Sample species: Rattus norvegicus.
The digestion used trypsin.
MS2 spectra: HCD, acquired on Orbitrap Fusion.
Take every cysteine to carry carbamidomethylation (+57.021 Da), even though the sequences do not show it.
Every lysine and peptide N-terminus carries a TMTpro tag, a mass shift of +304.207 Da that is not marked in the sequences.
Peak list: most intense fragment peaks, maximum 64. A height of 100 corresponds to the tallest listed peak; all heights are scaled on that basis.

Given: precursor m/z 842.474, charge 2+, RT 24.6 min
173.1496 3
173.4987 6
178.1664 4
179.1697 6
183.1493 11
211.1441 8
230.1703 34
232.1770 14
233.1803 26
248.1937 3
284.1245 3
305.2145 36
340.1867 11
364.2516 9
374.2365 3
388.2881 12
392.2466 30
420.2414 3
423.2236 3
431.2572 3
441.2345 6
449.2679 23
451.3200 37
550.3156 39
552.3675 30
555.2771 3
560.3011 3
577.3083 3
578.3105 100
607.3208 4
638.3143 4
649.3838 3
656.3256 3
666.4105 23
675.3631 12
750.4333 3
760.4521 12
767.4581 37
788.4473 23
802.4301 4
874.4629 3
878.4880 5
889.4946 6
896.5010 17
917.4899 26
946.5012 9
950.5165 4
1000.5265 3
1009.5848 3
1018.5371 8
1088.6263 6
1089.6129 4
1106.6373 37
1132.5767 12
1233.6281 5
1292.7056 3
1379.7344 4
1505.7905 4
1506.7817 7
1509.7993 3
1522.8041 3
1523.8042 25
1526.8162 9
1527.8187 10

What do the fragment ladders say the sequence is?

With m/z 842.474 and charge 2+, the precursor has a neutral mass of 1682.933 Da.

Reading from the C-terminal end, the y series starts at water plus a proton (19.018):
y1 451.3200: +432.3022 = K(+304.21)
y2 552.3675: +101.0475 = T
y3 666.4105: +114.0430 = N
y4 767.4581: +101.0476 = T
y5 896.5010: +129.0429 = E
y6 1009.5848: +113.0838 = L/I
y7 1106.6373: +97.0525 = P
y? 1292.7056: +186.0683 = tentatively W, or A + D, or E + G, order unknown
Last y ion to MH+: 391.24 = S with the terminal +304.21

b series, read from the N-terminus, starting from a proton (1.007):
b1 392.2466: +391.2393 = S with the terminal +304.21
b2 449.2679: +57.0213 = G
b3 578.3105: +129.0426 = E
b4 675.3631: +97.0526 = P
b5 788.4473: +113.0842 = L/I
b6 917.4899: +129.0426 = E
b7 1018.5371: +101.0472 = T
b8 1132.5767: +114.0396 = N
b9 1233.6281: +101.0514 = T
The last b ion falls 432.30 short of MH+ minus water, which corresponds to K(+304.21)

Peptide: SGEPLETNTK | calculated mass: 1682.934 Da. The masses do not tell L from I, so that choice is not read from the ladders.

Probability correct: 99%
Peak identities:
y1+ 451.3200
y2+ 552.3675
y3+ 666.4105
y4+ 767.4581
y5+ 896.5010
y6+ 1009.5848
y7+ 1106.6373
y9+ 1292.7056
b1+ 392.2466
b2+ 449.2679
b3+ 578.3105
b4+ 675.3631
b5+ 788.4473
b6+ 917.4899
b7+ 1018.5371
b8+ 1132.5767
b9+ 1233.6281
y3-NH3+ 649.3838
y4-NH3+ 750.4333
y5-H2O+ 878.4880
y7-H2O+ 1088.6263
y7-NH3+ 1089.6129
b2-H2O+ 431.2572
b3-H2O+ 560.3011
b7-H2O+ 1000.5265
a1+ 364.2516
a3+ 550.3156
a5+ 760.4521
a6+ 889.4946
PL-CO internal 183.1493
PL internal 211.1441
GEP internal 284.1245
EPL internal 340.1867
PLET internal 441.2345
PLETN internal 555.2771
PLETNT internal 656.3256
tag ion 305.2145